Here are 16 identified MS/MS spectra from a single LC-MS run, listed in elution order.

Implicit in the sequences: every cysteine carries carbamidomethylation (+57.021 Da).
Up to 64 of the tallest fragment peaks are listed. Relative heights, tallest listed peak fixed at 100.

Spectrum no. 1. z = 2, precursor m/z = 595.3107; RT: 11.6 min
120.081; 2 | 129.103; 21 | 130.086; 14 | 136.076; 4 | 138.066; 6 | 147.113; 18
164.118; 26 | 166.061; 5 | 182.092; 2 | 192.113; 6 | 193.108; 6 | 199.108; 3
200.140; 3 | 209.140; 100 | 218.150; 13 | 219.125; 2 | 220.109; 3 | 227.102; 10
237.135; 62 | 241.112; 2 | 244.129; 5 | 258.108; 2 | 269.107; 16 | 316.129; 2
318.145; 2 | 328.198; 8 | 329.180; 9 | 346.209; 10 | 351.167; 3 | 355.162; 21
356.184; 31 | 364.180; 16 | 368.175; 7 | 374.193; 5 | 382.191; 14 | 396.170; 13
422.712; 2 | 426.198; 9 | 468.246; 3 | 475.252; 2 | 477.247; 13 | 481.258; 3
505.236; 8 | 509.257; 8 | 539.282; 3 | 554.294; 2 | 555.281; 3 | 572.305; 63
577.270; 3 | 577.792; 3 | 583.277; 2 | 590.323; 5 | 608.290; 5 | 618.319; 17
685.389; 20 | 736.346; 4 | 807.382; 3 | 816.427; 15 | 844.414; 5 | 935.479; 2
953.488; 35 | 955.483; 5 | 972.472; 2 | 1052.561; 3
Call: HVHMLPEQAK
Confidence: almost certain
Calculated monoisotopic mass: 1188.6074 Da; Stretches of unproven order: none
Ion assignments:
y1	147.11
y2	218.15
y3	346.21
y4	475.25
y5	572.31
y6	685.39
y7	816.43
y8	953.49
y8++	477.25
y9	1052.56
b2	237.14
b3	374.19
b4	505.24
b5	618.32
b7	844.41
b7++	422.71
b8	972.47
y1-H2O	129.10
y1-NH3	130.09
y2-H2O	200.14
y3-H2O	328.20
y3-NH3	329.18
y5-H2O	554.29
y5-NH3	555.28
y8-H2O	935.48
y8-H2O++	468.25
b2-H2O	219.13
b3-H2O	356.18
a2	209.14
a5	590.32
int(PE-CO)	199.11
int(PE)	227.10
int(HM-CO)	241.11
int(EQ)	258.11
int(HM)	269.11
int(PEQ)	355.16
int(VHM)	368.18
int(HML)	382.19
int(PEQA)	426.20
int(VHML)	481.26

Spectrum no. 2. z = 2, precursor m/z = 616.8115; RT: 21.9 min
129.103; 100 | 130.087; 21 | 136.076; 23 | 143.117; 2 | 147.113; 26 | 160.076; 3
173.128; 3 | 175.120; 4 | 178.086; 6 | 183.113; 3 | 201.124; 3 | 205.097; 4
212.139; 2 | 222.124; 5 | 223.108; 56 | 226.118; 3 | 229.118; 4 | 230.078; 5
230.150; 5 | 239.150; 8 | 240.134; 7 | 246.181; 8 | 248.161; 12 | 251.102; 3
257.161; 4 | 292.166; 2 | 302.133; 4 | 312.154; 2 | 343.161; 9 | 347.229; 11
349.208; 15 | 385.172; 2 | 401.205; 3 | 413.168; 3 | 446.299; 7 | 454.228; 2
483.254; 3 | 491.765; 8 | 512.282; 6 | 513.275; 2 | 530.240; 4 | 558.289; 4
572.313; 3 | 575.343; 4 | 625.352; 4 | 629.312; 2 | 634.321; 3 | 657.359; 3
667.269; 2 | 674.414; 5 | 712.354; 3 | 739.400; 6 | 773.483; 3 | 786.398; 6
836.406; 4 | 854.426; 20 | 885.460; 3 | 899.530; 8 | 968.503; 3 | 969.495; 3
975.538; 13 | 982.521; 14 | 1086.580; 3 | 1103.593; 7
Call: SYKDNLYTTK
Confidence: almost certain
Calculated monoisotopic mass: 1231.6085 Da; Stretches of unproven order: S1-Y2, L6-Y7
Ion assignments:
y1	147.11
y2	248.16
y3	349.21
y5	625.35
y6	739.40
y7	854.43
y8	982.52
y8++	491.77
b2	251.10
y1-H2O	129.10
y1-NH3	130.09
y2-H2O	230.15
y8-NH3++	483.25
a2	223.11
int(DN)	230.08
int(YK)	292.17
int(DNL)	343.16
imm Y	136.08
Further peaks fit a co-eluting peptide: KQSDVVEVTVK/2 at m/z 616.35, with y2 246.18, b2 257.16, y3 347.23, y4 446.30, b5 558.29, y5 575.34, b6 657.36, y7 773.48, b7 786.40, y9 975.54, y10 1103.59

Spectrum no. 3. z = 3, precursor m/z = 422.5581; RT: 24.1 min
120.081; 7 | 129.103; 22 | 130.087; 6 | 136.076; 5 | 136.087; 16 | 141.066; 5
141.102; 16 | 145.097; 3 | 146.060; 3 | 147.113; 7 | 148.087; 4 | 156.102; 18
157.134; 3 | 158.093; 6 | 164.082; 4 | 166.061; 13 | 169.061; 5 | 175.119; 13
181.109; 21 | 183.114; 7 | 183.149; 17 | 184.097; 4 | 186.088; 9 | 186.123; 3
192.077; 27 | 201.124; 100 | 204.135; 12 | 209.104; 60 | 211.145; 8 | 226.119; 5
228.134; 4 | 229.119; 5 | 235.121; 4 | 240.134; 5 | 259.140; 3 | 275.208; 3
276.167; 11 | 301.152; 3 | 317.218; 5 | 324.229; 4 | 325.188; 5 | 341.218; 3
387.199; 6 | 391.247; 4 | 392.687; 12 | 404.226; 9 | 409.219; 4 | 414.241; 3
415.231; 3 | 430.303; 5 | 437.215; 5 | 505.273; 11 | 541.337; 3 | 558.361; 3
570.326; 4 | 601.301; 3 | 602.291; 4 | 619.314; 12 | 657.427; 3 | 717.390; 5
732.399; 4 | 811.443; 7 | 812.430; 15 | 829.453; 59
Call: DIAHPINTQTR
Confidence: almost certain
Calculated monoisotopic mass: 1264.6524 Da; Stretches of unproven order: D1-I2, A3-H4
Ion assignments:
y1	175.12
y2	276.17
y3	404.23
y4	505.27
y5	619.31
y6	732.40
y7	829.45
y7++	415.23
b2	229.12
b4	437.22
y1-NH3	158.09
y2-NH3	259.14
y3-NH3	387.20
y5-H2O	601.30
y5-NH3	602.29
y7-H2O	811.44
y7-NH3	812.43
a2	201.12
a4	409.22
int(AH-CO)	181.11
int(PI-CO)	183.15
int(AH)	209.10
int(PI)	211.15
int(IN)	228.13
int(HP)	235.12
int(PIN)	325.19

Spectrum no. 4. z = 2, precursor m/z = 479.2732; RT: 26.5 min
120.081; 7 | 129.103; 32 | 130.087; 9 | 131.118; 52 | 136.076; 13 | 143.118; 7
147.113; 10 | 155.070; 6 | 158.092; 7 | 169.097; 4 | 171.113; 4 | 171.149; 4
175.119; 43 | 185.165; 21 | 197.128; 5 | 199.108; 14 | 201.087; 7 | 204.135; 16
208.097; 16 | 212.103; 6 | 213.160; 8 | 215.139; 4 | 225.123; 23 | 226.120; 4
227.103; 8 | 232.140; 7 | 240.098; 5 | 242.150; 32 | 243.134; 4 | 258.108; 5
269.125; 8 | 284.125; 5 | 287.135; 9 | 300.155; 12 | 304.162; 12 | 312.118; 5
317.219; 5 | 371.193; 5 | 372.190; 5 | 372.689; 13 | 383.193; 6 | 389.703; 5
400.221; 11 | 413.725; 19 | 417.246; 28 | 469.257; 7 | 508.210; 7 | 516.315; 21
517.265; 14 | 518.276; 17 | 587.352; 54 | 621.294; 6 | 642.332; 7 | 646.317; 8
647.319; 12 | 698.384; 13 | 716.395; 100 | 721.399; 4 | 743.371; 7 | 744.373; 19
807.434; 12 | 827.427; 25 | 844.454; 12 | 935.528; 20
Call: LQEAVIER
Confidence: almost certain
Calculated monoisotopic mass: 956.5291 Da; Stretches of unproven order: none
Ion assignments:
y1	175.12
y2	304.16
y3	417.25
y4	516.32
y5	587.35
y6	716.40
y7	844.45
b2	242.15
b3	371.19
y1-NH3	158.09
y2-NH3	287.14
y3-NH3	400.22
y6-H2O	698.38
y7-NH3	827.43
y7-H2O++	413.73
b2-NH3	225.12
int(AV-CO)	143.12
int(AV)	171.11
int(VI-CO)	185.17
int(EA)	201.09
int(VI)	213.16
int(IE-CO)	215.14
int(QE-H2O)	240.10
int(IE)	243.13
int(QE)	258.11
int(EAV)	300.16

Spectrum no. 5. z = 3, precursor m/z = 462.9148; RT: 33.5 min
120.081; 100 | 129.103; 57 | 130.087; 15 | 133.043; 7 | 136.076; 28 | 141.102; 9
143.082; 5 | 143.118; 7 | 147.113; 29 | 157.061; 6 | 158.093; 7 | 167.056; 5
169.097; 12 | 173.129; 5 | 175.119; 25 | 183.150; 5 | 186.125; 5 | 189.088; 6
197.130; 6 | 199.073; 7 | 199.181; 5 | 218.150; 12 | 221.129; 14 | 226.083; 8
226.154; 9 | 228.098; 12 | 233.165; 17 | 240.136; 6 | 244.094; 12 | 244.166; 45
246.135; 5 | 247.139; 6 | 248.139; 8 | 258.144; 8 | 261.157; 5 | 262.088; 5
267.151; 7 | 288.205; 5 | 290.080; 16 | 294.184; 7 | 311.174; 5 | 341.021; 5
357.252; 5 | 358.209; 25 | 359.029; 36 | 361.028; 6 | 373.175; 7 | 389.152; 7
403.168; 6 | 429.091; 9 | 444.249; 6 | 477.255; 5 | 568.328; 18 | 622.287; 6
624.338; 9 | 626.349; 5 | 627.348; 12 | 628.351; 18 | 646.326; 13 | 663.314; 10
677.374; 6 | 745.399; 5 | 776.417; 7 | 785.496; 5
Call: VKDTPTVCEIPK
Confidence: almost certain
Calculated monoisotopic mass: 1385.7225 Da; Stretches of unproven order: V1-T4, P5-T6, C8-E9
Ion assignments:
y1	147.11
y2	244.17
y3	357.25
y5	646.33
y6	745.40
b4	444.25
y1-H2O	129.10
y1-NH3	130.09
y2-H2O	226.15
b6-H2O	624.34
imm C(cam)	133.04

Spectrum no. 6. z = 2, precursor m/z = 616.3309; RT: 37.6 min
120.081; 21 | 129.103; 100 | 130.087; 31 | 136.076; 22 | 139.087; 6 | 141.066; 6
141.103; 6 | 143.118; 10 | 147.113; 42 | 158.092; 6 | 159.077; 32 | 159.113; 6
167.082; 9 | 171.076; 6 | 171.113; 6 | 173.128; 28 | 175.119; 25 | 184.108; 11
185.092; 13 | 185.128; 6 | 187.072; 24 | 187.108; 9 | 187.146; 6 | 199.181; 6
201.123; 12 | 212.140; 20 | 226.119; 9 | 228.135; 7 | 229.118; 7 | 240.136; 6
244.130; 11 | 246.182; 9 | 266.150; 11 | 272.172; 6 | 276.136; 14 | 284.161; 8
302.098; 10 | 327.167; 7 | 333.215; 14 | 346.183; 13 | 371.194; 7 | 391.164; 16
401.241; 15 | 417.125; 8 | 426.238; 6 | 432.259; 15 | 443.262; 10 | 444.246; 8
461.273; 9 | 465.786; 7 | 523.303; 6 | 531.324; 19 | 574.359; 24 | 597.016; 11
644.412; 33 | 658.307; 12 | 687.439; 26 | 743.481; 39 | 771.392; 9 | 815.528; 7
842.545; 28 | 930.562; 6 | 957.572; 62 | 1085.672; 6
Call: DADDKIIQSVK
Confidence: almost certain
Calculated monoisotopic mass: 1230.6456 Da; Stretches of unproven order: D1-A2
Ion assignments:
y1	147.11
y2	246.18
y3	333.22
y4	461.27
y5	574.36
y6	687.44
y7	815.53
y8	930.56
y8++	465.79
y9++	523.30
b2	187.07
b3	302.10
b4	417.13
b6	658.31
b7	771.39
y1-H2O	129.10
y1-NH3	130.09
y4-H2O	443.26
y4-NH3	444.25
a2	159.08

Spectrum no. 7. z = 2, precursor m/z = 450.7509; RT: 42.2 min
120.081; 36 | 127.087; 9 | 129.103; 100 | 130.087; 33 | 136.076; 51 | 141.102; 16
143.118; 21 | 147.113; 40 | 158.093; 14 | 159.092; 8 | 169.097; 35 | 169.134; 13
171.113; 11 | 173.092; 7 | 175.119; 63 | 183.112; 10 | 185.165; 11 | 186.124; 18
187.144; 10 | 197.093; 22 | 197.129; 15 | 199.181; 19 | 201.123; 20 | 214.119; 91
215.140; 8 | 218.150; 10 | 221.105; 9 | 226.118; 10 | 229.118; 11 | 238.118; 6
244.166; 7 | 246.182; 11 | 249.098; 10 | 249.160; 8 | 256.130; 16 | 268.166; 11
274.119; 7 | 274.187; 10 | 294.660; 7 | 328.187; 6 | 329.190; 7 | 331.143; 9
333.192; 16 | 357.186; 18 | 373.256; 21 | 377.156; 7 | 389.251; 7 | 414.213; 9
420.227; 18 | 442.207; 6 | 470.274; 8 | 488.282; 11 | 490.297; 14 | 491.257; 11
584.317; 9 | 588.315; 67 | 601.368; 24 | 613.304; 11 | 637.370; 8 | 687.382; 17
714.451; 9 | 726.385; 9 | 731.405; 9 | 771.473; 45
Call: VNVPASWK
Confidence: almost certain
Calculated monoisotopic mass: 899.4865 Da; Stretches of unproven order: V1-N2
Ion assignments:
y1	147.11
y2	333.19
y3	420.23
y4	491.26
y5	588.32
y5++	294.66
y6	687.38
b2	214.12
y1-H2O	129.10
y1-NH3	130.09
b2-NH3	197.09
a2	186.12
int(PAS-H2O)	238.12
int(PAS)	256.13
int(VPA)	268.17
int(PASW)	442.21
imm W	159.09

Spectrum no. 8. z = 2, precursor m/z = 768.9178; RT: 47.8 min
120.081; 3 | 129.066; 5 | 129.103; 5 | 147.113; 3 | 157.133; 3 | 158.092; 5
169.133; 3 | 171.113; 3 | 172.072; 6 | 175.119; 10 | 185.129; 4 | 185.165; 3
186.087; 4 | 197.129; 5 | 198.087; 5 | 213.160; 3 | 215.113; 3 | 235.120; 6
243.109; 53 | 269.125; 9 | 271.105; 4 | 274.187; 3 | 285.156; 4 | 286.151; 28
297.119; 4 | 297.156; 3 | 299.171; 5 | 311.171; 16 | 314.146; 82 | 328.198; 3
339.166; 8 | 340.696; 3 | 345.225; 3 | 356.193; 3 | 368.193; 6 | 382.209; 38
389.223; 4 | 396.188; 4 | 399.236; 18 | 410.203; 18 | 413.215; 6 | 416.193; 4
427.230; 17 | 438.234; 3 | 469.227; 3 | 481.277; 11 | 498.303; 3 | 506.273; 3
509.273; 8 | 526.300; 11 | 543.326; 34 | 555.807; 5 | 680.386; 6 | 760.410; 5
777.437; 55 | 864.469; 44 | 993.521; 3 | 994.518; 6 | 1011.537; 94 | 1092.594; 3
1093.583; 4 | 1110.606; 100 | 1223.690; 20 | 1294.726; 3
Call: AGNAIVFSPHPTAVR
Confidence: almost certain
Calculated monoisotopic mass: 1535.8209 Da; Stretches of unproven order: A1-G2, P11-T12
Ion assignments:
y1	175.12
y2	274.19
y3	345.23
y5	543.33
y6	680.39
y7	777.44
y7++	389.22
y8	864.47
y9	1011.54
y9++	506.27
y10	1110.61
y10++	555.81
y11	1223.69
y12	1294.73
b2	129.07
b3	243.11
b4	314.15
b5	427.23
b6	526.30
b10	994.52
y1-NH3	158.09
y3-NH3	328.20
y9-H2O	993.52
y10-H2O	1092.59
y10-NH3	1093.58
b4-NH3	297.12
b5-NH3	410.20
b6-NH3	509.27
a3	215.11
a4	286.15
a5	399.24
a6	498.30
int(AI-CO)	157.13
int(AV)	171.11
int(GN)	172.07
int(AI)	185.13
int(IV-CO)	185.17
int(NA)	186.09
int(IV)	213.16
int(PH)	235.12
int(NAI)	299.17
int(GNAI)	356.19
imm F	120.08

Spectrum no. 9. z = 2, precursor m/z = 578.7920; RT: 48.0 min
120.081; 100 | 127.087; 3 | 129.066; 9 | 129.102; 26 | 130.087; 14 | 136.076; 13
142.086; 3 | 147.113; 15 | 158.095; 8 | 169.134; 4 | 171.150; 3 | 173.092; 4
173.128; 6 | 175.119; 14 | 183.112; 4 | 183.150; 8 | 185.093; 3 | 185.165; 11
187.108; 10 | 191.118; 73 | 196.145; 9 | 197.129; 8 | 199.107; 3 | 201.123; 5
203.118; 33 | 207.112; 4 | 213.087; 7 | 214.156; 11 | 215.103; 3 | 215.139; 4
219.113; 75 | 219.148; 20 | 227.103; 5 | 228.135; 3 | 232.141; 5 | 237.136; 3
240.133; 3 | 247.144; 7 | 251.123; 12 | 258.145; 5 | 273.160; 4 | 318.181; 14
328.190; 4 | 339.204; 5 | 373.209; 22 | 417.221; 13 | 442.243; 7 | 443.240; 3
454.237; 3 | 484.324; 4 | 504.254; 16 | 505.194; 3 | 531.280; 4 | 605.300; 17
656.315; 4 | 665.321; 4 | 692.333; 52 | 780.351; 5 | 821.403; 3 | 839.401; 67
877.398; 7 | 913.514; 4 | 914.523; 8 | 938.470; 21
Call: AFVFSTSGQGR
Confidence: almost certain
Calculated monoisotopic mass: 1155.5673 Da; Stretches of unproven order: A1-F2, G8-Q9
Ion assignments:
y1	175.12
y2	232.14
y4	417.22
y5	504.25
y6	605.30
y7	692.33
y8	839.40
y9	938.47
b2	219.11
b3	318.18
a2	191.12
int(FV-CO)	219.15
int(FV)	247.14
imm F	120.08

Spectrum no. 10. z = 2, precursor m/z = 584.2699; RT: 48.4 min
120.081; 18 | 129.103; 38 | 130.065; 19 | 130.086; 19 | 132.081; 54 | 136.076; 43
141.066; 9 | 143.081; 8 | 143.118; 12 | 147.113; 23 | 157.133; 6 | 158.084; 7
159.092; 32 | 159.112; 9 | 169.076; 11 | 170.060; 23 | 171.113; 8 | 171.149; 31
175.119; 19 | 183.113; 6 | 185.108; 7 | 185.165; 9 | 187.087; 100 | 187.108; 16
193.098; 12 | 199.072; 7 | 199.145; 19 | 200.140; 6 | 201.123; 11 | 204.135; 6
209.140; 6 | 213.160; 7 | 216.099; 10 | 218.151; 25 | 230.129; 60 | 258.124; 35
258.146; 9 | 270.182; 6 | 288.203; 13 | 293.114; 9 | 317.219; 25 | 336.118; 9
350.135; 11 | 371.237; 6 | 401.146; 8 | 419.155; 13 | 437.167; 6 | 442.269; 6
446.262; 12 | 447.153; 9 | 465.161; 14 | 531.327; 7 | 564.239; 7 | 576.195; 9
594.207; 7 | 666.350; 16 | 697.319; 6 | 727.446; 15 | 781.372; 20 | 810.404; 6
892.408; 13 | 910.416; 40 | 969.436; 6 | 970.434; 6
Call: AWEDGYEVAK
Confidence: almost certain
Calculated monoisotopic mass: 1166.5244 Da; Stretches of unproven order: A1-W2, G5-Y6
Ion assignments:
y1	147.11
y2	218.15
y3	317.22
y4	446.26
y6	666.35
y7	781.37
y8	910.42
b2	258.12
y1-H2O	129.10
y1-NH3	130.09
y2-H2O	200.14
y2-NH3	201.12
y8-H2O	892.41
a2	230.13
int(DGY)	336.12
int(GYE)	350.14
int(EDGY)	465.16
imm Y	136.08
imm W	159.09

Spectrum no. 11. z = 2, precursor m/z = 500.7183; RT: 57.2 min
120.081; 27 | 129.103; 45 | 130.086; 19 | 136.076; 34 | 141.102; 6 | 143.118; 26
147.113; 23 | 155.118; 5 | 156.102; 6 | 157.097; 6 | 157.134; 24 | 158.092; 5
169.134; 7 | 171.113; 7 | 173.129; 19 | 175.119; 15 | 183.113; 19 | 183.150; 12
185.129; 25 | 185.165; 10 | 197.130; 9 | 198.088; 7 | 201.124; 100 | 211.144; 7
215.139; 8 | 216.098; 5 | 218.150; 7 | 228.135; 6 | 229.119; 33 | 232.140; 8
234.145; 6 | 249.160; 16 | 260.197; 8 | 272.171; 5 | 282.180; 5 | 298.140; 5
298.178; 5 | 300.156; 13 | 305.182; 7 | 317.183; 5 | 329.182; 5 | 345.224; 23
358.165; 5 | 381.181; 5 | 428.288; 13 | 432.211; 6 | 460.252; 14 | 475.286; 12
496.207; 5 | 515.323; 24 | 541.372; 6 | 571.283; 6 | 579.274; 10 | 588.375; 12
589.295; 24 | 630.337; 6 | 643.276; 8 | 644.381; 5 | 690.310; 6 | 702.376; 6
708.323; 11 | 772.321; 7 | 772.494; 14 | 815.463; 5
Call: DLEFDM[Oxidation]SK
Confidence: almost certain
Calculated monoisotopic mass: 999.4219 Da; Stretches of unproven order: D1-L2
Ion assignments:
y1	147.11
y2	234.15
y3	381.18
y4	496.21
y5	643.28
y6	772.32
b2	229.12
b3	358.17
y1-H2O	129.10
y1-NH3	130.09
y3-CH4SO	317.18
y4-CH4SO	432.21
y5-CH4SO	579.27
y6-CH4SO	708.32
a2	201.12
imm F	120.08

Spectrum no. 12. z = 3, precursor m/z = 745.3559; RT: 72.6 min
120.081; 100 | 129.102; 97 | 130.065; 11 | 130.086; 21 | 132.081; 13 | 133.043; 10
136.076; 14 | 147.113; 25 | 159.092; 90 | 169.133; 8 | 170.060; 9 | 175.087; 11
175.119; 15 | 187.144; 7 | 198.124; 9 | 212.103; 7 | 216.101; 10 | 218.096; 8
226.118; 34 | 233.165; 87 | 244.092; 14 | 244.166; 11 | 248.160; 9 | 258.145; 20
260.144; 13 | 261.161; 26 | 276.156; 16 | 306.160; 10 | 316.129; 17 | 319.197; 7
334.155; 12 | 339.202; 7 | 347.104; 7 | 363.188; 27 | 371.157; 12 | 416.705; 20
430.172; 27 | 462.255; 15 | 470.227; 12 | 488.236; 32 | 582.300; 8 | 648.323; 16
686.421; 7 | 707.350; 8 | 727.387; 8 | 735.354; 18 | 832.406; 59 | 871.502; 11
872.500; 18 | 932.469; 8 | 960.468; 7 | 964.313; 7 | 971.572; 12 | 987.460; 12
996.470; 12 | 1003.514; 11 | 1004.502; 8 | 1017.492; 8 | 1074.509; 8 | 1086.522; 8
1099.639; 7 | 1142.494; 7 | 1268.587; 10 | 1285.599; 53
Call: IFWENMKPNGGGAPSGEVSEK
Confidence: almost certain
Calculated monoisotopic mass: 2233.0474 Da; Stretches of unproven order: I1-F2, W3-M6, P8-N9, G12-A13, G16-E17
Ion assignments:
y1	147.11
y2	276.16
y3	363.19
y4	462.26
y6	648.32
y7	735.35
y8	832.41
y8++	416.71
y10	960.47
y11	1017.49
y12	1074.51
y14	1285.60
y15++	707.35
y19++	987.46
b2	261.16
y1-H2O	129.10
y1-NH3	130.09
y2-H2O	258.15
y14-NH3	1268.59
a2	233.17
int(PN)	212.10
int(GAP)	226.12
int(EN)	244.09
int(MK)	260.14
int(FW-CO)	306.16
int(WE)	316.13
int(FW)	334.16
int(PSGE)	371.16
int(WEN)	430.17
int(PSGEV)	470.23
imm F	120.08
imm W	159.09

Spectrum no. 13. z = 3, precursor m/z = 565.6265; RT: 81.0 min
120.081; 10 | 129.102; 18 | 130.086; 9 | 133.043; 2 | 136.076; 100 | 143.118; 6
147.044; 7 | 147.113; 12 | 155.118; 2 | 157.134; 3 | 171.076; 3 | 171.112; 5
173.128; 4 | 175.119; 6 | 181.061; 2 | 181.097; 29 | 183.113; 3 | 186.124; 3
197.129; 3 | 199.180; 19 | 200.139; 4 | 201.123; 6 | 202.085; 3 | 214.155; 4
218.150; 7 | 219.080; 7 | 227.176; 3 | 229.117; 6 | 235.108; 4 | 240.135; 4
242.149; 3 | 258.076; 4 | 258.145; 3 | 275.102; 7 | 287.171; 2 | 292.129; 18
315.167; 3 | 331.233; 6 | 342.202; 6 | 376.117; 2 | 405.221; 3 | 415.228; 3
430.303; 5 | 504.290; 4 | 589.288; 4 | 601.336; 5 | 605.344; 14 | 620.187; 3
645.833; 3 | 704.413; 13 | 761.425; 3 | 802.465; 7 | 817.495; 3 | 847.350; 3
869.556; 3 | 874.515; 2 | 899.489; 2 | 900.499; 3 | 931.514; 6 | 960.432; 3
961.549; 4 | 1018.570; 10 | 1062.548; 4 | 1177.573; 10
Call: YQLIDMEDEKVLAK
Confidence: almost certain
Calculated monoisotopic mass: 1693.8597 Da; Stretches of unproven order: Y1-Q2, D8-K10
Ion assignments:
y1	147.11
y2	218.15
y3	331.23
y4	430.30
y7	802.47
y8	931.51
y9	1062.55
y10	1177.57
y10++	589.29
y11++	645.83
b2	292.13
y1-H2O	129.10
y1-NH3	130.09
y2-H2O	200.14
y2-NH3	201.12
b2-NH3	275.10
int(LI-CO)	199.18
int(QL-CO)	214.16
int(LI)	227.18
int(ID)	229.12
int(QL)	242.15
int(LID)	342.20
int(DME)	376.12
imm Y	136.08
Further peaks fit a co-eluting peptide: IGSGLVTVMVR/2 at m/z 566.33, with b2 171.11, y1 175.12, b3 258.15, b4 315.17, y5 605.34, y6 704.41, y7 817.50, y8 874.52, y9 961.55, y10 1018.57

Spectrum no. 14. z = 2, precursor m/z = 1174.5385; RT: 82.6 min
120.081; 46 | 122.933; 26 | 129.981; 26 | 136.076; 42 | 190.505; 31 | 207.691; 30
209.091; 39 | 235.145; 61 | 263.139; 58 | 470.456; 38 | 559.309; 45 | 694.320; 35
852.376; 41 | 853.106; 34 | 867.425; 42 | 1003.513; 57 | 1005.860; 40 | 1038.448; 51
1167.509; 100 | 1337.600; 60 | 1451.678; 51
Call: VYASDFTLNGIEADSASCDGKK
Confidence: highly likely
Calculated monoisotopic mass: 2347.0638 Da; Stretches of unproven order: V1-Y2, A3-N9, G10-I11, A13-D14, S15-A16, S17-K22
Ion assignments:
y6	694.32
y8	852.38
y10	1038.45
y11	1167.51
y13	1337.60
b2	263.14
a2	235.15
imm F	120.08
imm Y	136.08

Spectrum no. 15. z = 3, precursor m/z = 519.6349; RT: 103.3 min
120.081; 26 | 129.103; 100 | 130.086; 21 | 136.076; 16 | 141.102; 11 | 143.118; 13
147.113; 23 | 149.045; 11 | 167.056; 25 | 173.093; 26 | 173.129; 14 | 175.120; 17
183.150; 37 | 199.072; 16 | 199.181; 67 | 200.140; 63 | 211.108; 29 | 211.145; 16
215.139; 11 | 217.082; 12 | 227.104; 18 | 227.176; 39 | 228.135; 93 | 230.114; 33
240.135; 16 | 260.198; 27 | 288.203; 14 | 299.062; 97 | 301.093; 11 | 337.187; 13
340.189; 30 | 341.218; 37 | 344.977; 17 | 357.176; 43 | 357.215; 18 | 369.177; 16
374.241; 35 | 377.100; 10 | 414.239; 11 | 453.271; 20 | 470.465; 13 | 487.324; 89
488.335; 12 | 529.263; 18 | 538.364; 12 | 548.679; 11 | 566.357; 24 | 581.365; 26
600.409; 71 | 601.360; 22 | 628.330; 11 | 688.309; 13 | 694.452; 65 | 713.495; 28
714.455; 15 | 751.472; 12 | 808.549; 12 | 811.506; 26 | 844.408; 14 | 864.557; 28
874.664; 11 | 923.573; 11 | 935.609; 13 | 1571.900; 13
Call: GVKEDVSELILNIK
Confidence: almost certain
Calculated monoisotopic mass: 1555.8821 Da; Stretches of unproven order: G1-E4, S7-E8
Ion assignments:
y1	147.11
y2	260.20
y3	374.24
y4	487.32
y5	600.41
y6	713.50
b4	414.24
b5	529.26
b6	628.33
b8	844.41
y1-NH3	130.09
y3-NH3	357.22
a2	129.10
int(ILN)	341.22

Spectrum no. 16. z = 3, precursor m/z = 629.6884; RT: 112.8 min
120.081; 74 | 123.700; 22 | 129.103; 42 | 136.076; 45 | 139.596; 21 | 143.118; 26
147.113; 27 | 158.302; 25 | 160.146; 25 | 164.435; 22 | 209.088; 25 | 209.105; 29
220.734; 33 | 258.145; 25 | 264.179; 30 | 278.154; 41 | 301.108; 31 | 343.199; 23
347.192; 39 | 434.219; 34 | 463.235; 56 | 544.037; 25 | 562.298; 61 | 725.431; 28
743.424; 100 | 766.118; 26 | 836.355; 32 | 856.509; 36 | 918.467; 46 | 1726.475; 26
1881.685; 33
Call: YRNPVLILGDAIVGQMK
Confidence: almost certain
Calculated monoisotopic mass: 1886.0448 Da; Stretches of unproven order: Y1-N3, P4-L6, G9-I12, G14-Q15
Ion assignments:
y1	147.11
y2	278.15
y4	463.24
y5	562.30
y9	918.47
b3	434.22
b6	743.42
b7	856.51
y1-H2O	129.10
imm Y	136.08

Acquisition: Sample details: organism: Clostridium kluyveri-dominated enrichment culture; material: cell pellet; medium: mineral medium. Enzyme used for proteolysis: trypsin. How were the spectra acquired? On Q Exactive, using HCD.